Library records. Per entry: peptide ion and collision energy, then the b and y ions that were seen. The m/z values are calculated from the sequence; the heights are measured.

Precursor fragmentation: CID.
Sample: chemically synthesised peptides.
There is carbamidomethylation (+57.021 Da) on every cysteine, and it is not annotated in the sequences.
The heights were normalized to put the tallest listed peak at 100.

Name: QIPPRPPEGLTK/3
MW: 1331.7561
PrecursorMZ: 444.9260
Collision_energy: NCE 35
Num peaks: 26
147.113 3 y1
181.126 1 y3++
209.637 1 y4++
242.150 14 b2
248.160 1 y2
274.158 1 y5++
339.203 1 b3
345.208 1 b6++
361.245 2 y3
371.211 8 y7++
393.735 2 b7++
418.266 2 y4
436.255 25 b4
449.261 2 y8++
458.256 1 b8++
497.788 27 y9++
546.314 100 y10++
547.309 94 y5
592.357 3 b5
593.833 7 b11++
602.856 6 y11++
644.361 2 y6
689.409 1 b6
741.414 3 y7
786.462 1 b7
1085.610 1 b10

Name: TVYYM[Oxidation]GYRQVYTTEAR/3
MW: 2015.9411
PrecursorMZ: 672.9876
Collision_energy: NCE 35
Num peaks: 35
201.123 3 b2
246.156 2 y2
289.151 1 y5++
364.187 2 b3
370.682 1 y6++
375.199 2 y3
420.217 1 y7++
476.246 5 y4
484.246 1 y8++
525.739 2 b8++
527.250 5 b4
562.296 4 y9++
577.294 16 y5
589.769 12 b9++
639.303 16 b10++
643.828 1 y10++
720.834 10 b11++
731.307 2 b6
740.357 26 y6
745.856 4 y12++
771.358 4 b12++
827.388 10 y13++
839.426 2 y7
886.403 2 b14++
894.370 2 b7
908.920 100 y14++
921.922 1 b15++
958.454 1 y15++
967.484 2 y8
1050.471 1 b8
1123.585 1 y9
1178.530 1 b9
1277.598 1 b10
1541.709 1 b12
1642.757 1 b13

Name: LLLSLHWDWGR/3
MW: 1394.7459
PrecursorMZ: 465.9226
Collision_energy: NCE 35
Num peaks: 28
175.119 1 y1
209.614 1 y3++
227.175 9 b2
232.140 1 y2
267.127 1 y4++
339.221 1 b6++
340.259 1 b3
360.167 1 y5++
418.220 1 y3
427.292 1 b4
428.696 3 y6++
485.238 5 y7++
489.774 1 b8++
528.754 8 y8++
533.247 1 y4
540.376 1 b5
582.814 1 b9++
585.296 100 y9++
611.324 1 b10++
641.838 8 y10++
677.434 1 b6
719.326 1 y5
856.385 1 y6
863.514 1 b7
969.469 1 y7
978.541 1 b8
1056.501 1 y8
1169.585 1 y9

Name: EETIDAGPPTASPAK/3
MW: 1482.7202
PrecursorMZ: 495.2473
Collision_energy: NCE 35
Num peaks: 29
147.113 3 y1
158.105 3 y3++
218.150 1 y2
237.140 10 y5++
259.092 11 b2
315.203 11 y3
336.190 5 y7++
384.716 82 y8++
402.235 20 y4
413.227 100 y9++
448.745 26 y10++
473.224 29 b4
473.272 29 y5
506.259 41 y11++
562.801 8 y12++
574.320 7 y6
588.251 13 b5
613.325 22 y13++
659.288 17 b6
671.372 18 y7
677.846 3 y14++
716.310 61 b7
768.425 3 y8
813.362 1 b8
825.446 39 y9
896.484 1 y10
1011.463 1 b10
1011.511 1 y11
1225.642 1 y13

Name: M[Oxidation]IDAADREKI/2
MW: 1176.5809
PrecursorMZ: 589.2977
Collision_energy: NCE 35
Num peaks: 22
260.197 9 y2
261.127 13 b2
366.206 2 y6++
376.154 18 b3
389.239 7 y3
395.182 1 b7++
401.725 3 y7++
447.191 8 b4
459.238 19 y8++
515.780 18 y9++
518.228 11 b5
523.750 100 b9++
545.341 34 y4
633.255 10 b6
660.367 5 y5
731.405 8 y6
789.356 5 b7
802.442 19 y7
917.469 34 y8
918.399 27 b8
1030.553 2 y9
1046.494 6 b9

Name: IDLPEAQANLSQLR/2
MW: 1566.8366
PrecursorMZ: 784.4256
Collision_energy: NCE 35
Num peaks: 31
229.118 1 b2
288.203 3 y2
342.202 1 b3
401.233 1 y7++
416.262 4 y3
439.255 1 b4
465.262 1 y8++
500.780 1 y9++
503.294 17 y4
565.302 1 y10++
568.298 3 b5
613.828 100 y11++
616.378 5 y5
639.335 4 b6
670.370 35 y12++
727.884 1 y13++
730.421 12 y6
767.393 8 b7
801.458 16 y7
838.430 5 b8
929.516 14 y8
952.473 3 b9
1000.553 11 y9
1065.557 9 b10
1129.596 3 y10
1152.589 2 b11
1226.649 14 y11
1280.648 4 b12
1339.733 1 y12
1393.732 3 b13
1454.760 1 y13

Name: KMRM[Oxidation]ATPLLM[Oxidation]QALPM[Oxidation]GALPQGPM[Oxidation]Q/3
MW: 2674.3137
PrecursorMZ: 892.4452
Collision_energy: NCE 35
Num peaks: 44
294.112 1 y2
368.186 1 b6++
391.165 3 y3
416.244 1 b3
448.186 11 y4
473.254 1 b8++
529.796 1 b9++
563.279 1 b4
576.245 1 y5
603.314 1 b10++
634.316 2 b5
667.343 3 b11++
673.297 19 y6
702.862 6 b12++
735.364 3 b6
759.404 29 b13++
786.381 4 y7
807.930 1 b14++
832.417 4 b7
857.419 1 y8
914.440 1 y9
945.477 6 b17++
945.501 6 b8
1002.019 50 b18++
1050.545 2 b19++
1058.585 1 b9
1061.475 1 y10
1114.575 100 b20++
1143.085 16 b21++
1158.528 15 y11
1191.612 1 b22++
1205.620 1 b10
1208.596 17 y22++
1265.130 66 b23++
1271.612 2 y12
1333.679 1 b11
1342.649 1 y13
1404.716 1 b12
1470.708 1 y14
1617.743 1 y15
1730.827 1 y16
1761.888 1 b15
1889.947 1 b17
1940.964 1 y18

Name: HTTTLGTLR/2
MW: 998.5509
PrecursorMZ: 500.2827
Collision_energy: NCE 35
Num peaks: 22
175.119 7 y1
221.108 13 b4++
239.114 45 b2
280.182 1 y5++
288.203 2 y2
306.161 1 b6++
340.162 2 b3
356.685 1 b7++
381.229 1 y7++
389.251 3 y3
413.227 1 b8++
431.753 1 y8++
441.209 2 b4
446.272 16 y4
554.293 5 b5
559.356 8 y5
611.315 2 b6
660.404 19 y6
712.362 2 b7
761.452 100 y7
825.446 4 b8
862.499 48 y8

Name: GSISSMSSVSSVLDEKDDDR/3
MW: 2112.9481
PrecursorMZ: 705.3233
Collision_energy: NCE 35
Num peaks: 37
258.145 2 b3
290.146 3 y2
345.177 7 b4
389.172 2 y6++
405.173 1 y3
432.209 3 b5
446.686 4 y7++
503.228 3 y8++
520.200 2 y4
552.762 4 y9++
563.249 6 b6
596.278 10 y10++
639.794 16 y11++
648.295 10 y5
650.281 4 b7
689.328 12 y12++
732.844 9 y13++
737.313 3 b8
776.360 46 y14++
777.337 14 y6
797.885 1 b16++
841.880 44 y15++
855.399 2 b17++
885.397 50 y16++
892.364 1 y7
923.414 2 b10
928.913 100 y17++
970.425 3 b19++
985.455 7 y18++
1005.448 2 y8
1010.446 1 b11
1109.514 1 b12
1191.549 1 y10
1222.598 1 b13
1337.625 1 b14
1466.668 1 b15
1682.754 1 y15

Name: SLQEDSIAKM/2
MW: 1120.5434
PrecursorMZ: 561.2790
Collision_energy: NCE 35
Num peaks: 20
201.123 16 b2
275.157 1 y5++
278.153 26 y2
329.182 10 b3
349.190 23 y3
397.192 2 y7++
458.225 10 b4
461.221 100 y8++
462.274 8 y4
486.753 52 b9++
517.763 8 y9++
549.307 14 y5
573.251 7 b5
660.284 7 b6
664.333 16 y6
773.368 17 b7
793.376 50 y7
844.405 57 b8
921.435 56 y8
972.500 48 b9